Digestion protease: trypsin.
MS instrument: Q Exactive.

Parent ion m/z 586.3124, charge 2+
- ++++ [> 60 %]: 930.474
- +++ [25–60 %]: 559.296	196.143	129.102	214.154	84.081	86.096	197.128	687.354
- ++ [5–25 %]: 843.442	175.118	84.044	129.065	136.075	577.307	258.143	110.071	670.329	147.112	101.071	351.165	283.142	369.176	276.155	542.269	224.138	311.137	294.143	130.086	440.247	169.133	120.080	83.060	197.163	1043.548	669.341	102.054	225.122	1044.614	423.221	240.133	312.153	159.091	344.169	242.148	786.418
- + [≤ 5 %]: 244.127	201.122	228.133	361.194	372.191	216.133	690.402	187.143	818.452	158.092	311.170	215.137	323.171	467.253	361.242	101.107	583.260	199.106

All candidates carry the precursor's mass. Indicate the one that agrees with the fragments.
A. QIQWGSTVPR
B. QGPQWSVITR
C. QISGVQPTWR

Option C. Per candidate, the matched b and y ions number 4 for A, 3 for B and 9 for C.

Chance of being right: 99%
Peak labels: y1 at 175.118, y2 at 361.194, y4 at 559.296, y5 at 687.354, y6 at 786.418, y7 at 843.442, y8 at 930.474, y9 at 1043.548, b2 at 242.148, y1-NH3 at 158.092, y2-NH3 at 344.169, y4-NH3 at 542.269, y5-H2O at 669.341, y5-NH3 at 670.329, b2-H2O at 224.138, b2-NH3 at 225.122, b3-H2O at 311.170, b3-NH3 at 312.153, b4-NH3 at 369.176, a1 at 101.071, a2 at 214.154, precursor-H2O^2 at 577.307, int. PT at 199.106, int. IS at 201.122, int. VQ at 228.133, int. ISG-H2O at 240.133, int. SGV at 244.127, int. ISG at 258.143, immonium Q-NH3 at 84.044, immonium L/I at 86.096, immonium W at 159.091